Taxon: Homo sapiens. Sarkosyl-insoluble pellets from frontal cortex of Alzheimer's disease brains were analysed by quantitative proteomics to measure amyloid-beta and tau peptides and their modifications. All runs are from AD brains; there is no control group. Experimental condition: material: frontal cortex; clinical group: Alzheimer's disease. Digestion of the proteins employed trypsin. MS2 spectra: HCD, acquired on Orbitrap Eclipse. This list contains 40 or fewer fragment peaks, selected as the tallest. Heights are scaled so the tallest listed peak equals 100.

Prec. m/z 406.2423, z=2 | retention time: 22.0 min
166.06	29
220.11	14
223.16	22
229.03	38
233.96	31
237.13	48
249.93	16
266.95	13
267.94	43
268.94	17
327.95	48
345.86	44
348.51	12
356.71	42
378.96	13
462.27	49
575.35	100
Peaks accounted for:
- y4, 462.27
- y5, 575.35
- y6++, 356.71
- b2, 237.13
ID: VHISSVR(me) - 0.85
PTMs: methylation on R7; Monoisotopic mass: 810.4712 Da; Error: -1.4 ppm; Explained intensity: 41%; Bonds covered: 3 of 6; Precursor neutral mass: 810.470 Da